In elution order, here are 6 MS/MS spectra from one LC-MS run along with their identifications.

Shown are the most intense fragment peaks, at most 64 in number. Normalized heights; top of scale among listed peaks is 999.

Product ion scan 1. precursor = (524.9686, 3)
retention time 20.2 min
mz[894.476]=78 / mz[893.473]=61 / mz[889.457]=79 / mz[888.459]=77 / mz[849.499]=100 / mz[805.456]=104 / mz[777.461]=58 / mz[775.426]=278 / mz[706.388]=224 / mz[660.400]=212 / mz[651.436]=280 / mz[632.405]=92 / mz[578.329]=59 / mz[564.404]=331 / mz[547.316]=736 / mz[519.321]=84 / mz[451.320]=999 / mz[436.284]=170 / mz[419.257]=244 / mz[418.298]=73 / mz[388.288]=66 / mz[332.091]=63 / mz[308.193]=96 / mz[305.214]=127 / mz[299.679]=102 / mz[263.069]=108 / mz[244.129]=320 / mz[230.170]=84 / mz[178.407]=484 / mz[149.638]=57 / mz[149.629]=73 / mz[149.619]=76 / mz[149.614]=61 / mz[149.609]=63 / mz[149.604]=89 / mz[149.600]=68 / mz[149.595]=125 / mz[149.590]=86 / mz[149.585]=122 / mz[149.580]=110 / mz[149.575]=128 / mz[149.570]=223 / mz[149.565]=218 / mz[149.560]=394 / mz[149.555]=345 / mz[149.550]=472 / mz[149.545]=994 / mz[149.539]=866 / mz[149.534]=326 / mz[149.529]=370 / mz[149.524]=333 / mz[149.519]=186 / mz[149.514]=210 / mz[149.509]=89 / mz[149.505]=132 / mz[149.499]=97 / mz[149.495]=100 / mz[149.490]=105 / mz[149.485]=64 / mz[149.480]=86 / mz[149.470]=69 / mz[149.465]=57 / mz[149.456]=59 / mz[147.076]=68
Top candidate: (+304.21)-NQIDM(+15.99)SLK(+304.21)
Confidence in the match: near certain
Formula: C55[13C]14H119N13[15N]4O21S
Assignments: y1 = 451.320, y2 = 564.404, y3 = 651.436, b1 = 419.257, b2 = 547.316, b3 = 660.400, b4 = 775.426, y5-CH4SO = 849.499, a2 = 519.321, a3 = 632.405, tag ion = 305.214

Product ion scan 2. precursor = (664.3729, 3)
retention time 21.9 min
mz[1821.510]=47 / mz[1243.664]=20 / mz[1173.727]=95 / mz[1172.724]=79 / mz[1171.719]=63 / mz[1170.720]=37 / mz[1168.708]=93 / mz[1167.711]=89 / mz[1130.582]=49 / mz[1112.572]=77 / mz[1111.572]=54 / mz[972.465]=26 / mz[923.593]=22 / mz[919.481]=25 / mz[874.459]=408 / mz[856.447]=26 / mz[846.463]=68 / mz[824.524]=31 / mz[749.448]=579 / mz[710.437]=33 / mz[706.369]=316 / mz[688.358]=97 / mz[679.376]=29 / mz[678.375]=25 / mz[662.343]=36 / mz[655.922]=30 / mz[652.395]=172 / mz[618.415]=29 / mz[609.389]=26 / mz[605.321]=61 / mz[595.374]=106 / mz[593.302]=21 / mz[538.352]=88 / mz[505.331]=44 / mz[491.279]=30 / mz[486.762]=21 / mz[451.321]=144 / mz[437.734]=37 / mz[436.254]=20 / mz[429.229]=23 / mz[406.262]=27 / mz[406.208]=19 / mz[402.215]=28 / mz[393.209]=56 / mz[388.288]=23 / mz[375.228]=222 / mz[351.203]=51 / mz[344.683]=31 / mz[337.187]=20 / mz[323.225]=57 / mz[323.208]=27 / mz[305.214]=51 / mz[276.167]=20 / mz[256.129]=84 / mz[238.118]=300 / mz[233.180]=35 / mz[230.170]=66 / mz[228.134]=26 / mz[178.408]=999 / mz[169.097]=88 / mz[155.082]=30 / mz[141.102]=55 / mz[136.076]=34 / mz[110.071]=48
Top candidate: (+304.21)-GEGGTPAPASLPGGSK(+304.21)
Confidence in the match: near certain
Formula: C74[13C]14H145N19[15N]4O28
Assignments: y1 = 451.321, y2 = 538.352, y3 = 595.374, y4 = 652.395, y5 = 749.448, y5++ = 375.228, b2 = 491.279, b4 = 605.321, b5 = 706.369, b7 = 874.459, b5-H2O = 688.358, b7-H2O = 856.447, b10-H2O = 1111.572, a5 = 678.375, a7 = 846.463, internal PA-CO = 141.102, internal PG = 155.082, internal PA = 169.097, internal GTP-H2O = 238.118, internal GTP = 256.129, internal PAPA = 337.187, tag ion = 305.214

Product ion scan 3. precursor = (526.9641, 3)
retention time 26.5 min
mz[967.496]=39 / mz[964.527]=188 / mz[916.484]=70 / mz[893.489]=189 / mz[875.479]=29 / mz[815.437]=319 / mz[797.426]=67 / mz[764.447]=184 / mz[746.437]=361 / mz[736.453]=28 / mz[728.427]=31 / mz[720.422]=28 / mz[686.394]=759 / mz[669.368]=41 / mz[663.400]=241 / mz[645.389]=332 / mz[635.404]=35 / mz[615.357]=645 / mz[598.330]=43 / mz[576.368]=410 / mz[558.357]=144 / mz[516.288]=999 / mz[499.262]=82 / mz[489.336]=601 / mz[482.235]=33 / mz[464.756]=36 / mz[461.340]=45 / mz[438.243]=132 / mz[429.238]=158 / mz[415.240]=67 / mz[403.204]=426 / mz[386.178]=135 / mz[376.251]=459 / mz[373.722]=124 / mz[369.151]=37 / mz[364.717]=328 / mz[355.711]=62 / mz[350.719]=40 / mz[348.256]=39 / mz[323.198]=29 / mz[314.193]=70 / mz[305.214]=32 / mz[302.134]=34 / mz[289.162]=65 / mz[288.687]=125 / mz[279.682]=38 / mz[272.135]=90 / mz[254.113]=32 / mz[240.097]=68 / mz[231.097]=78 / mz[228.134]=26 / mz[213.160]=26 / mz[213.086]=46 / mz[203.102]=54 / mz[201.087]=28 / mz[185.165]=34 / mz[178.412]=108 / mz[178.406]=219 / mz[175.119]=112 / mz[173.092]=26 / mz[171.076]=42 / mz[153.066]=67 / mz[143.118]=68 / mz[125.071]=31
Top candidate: (+304.21)-AISSTEAVLNNR
Confidence in the match: near certain
Formula: C60[13C]7H116N18[15N]2O23
Assignments: y1 = 175.119, y2 = 289.162, y3 = 403.204, y4 = 516.288, y5 = 615.357, y6 = 686.394, y7 = 815.437, y8 = 916.484, b1 = 376.251, b2 = 489.336, b3 = 576.368, b4 = 663.400, b5 = 764.447, b6 = 893.489, b7 = 964.527, y2-NH3 = 272.135, y3-NH3 = 386.178, y4-NH3 = 499.262, y5-NH3 = 598.330, y6-NH3 = 669.368, y7-H2O = 797.426, b3-H2O = 558.357, b4-H2O = 645.389, b5-H2O = 746.437, b6-H2O = 875.479, a1 = 348.256, a2 = 461.340, a4 = 635.404, a5 = 736.453, internal EA-CO = 173.092, internal VL-CO = 185.165, internal EA = 201.087, internal TE-CO = 203.102, internal TE-H2O = 213.086, internal VL = 213.160, internal LN = 228.134, internal TE = 231.097, internal TEA = 302.134, tag ion = 305.214

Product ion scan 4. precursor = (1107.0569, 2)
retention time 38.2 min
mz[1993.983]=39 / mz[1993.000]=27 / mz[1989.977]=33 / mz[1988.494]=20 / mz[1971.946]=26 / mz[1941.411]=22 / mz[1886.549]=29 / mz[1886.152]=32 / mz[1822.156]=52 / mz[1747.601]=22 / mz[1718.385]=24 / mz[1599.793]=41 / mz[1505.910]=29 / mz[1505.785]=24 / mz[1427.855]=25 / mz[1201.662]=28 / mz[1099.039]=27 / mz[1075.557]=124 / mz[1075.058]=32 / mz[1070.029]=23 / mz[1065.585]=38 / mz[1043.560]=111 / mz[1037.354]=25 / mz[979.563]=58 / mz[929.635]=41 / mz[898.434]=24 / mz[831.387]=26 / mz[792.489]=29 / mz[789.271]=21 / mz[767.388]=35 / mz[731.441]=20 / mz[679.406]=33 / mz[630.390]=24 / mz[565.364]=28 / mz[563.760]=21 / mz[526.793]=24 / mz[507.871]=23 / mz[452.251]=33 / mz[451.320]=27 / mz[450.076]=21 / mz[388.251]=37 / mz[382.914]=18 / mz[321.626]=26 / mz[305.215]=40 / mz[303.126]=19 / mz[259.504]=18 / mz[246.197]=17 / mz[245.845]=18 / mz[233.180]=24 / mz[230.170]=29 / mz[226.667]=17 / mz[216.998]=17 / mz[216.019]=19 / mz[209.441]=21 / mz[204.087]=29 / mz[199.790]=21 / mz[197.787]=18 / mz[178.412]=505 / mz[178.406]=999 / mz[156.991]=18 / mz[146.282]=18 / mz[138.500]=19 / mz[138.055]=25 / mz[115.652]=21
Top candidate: (+304.21)-M(+15.99)YTDMSVSADLNNK(+304.21)
Confidence in the match: very likely
Formula: C81[13C]14H155N19[15N]4O32S2
Assignments: y1 = 451.320, y2 = 565.364, y3 = 679.406, y4 = 792.489, y7 = 1065.585, b1 = 452.251, b4 = 831.387, b4-CH4SO = 767.388, b5-CH4SO = 898.434, p-CH4SO++ = 1075.058, tag ion = 305.215

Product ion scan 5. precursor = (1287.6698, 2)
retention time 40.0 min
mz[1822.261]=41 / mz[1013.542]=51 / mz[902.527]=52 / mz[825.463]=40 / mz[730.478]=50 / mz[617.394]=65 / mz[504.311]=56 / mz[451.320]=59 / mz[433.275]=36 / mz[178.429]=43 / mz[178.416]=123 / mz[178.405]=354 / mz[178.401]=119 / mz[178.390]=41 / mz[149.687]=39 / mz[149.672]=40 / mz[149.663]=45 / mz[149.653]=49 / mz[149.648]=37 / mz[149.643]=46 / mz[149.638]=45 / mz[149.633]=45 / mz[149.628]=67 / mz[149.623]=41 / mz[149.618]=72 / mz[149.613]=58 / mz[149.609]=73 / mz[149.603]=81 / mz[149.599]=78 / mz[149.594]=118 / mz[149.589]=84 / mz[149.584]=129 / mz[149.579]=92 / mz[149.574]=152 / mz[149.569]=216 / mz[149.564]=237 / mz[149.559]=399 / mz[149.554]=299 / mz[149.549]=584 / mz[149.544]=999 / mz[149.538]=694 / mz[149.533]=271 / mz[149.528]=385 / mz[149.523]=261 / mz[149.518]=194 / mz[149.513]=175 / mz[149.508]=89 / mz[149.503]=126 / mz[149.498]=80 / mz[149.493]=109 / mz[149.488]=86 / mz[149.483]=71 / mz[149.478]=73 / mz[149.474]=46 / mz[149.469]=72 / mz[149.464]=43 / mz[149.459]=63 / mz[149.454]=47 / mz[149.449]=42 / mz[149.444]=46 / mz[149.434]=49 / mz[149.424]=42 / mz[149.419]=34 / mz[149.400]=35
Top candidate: (+304.21)-QALLGDSGSQNWSTGTTDK(+304.21)
Confidence in the match: very likely
Formula: C97[13C]14H178N26[15N]4O39
Assignments: y1 = 451.320, y5 = 825.463, y7 = 1013.542, b1 = 433.275, b2 = 504.311, b3 = 617.394, b4 = 730.478, b6 = 902.527

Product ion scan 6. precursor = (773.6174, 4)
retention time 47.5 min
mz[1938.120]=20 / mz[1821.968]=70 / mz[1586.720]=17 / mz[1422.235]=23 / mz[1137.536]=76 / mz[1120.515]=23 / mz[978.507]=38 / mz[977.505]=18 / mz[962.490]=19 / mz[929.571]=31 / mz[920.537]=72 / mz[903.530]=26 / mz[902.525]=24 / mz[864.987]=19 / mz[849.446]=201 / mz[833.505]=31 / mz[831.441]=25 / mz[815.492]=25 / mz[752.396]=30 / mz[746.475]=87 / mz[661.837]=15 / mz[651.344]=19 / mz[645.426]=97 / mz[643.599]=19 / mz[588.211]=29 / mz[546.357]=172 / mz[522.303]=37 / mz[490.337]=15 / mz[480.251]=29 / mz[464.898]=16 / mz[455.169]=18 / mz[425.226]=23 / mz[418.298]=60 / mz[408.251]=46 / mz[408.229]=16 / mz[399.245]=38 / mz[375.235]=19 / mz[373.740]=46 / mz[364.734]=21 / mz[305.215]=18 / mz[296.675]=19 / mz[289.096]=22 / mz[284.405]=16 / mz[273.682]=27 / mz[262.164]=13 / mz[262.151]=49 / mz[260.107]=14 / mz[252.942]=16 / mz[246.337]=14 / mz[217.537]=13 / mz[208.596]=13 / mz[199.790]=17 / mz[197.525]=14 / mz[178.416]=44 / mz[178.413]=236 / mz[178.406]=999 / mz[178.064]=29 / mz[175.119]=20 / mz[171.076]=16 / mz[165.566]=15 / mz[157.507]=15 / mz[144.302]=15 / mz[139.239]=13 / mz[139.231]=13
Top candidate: (+304.21)-LQVTSSPNC(+57.02)TDM(+15.99)SNVC(+57.02)QPTEFISR
Confidence in the match: near certain
Formula: C121[13C]7H208N34[15N]2O46S3
Assignments: y1 = 175.119, y2 = 262.151, y3 = 375.235, y4 = 522.303, y5 = 651.344, y6 = 752.396, y7 = 849.446, y7++ = 425.226, y8 = 977.505, y9 = 1137.536, b1 = 418.298, b2 = 546.357, b3 = 645.426, b4 = 746.475, b5 = 833.505, b6 = 920.537, y7-H2O = 831.441, y8-H2O++ = 480.251, y9-NH3 = 1120.515, b5-H2O = 815.492, b6-H2O = 902.525, internal PNC(+57.02)TD = 588.211, tag ion = 305.215, b6-H2O M+1 = 903.530

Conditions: The sample was taken from Homo sapiens. Sample conditions: strain: HCT116; material: cell lysate; extract: soluble fraction after 48-58 °C heat gradient; multiplexed treatments: water control, O-acetyl-ADP-ribose, ADP-ribose, nicotinamide, NAD, AMP (1 mM each). Proteins were subjected to digestion with trypsin. Which instrument and fragmentation? Orbitrap Fusion Lumos and HCD.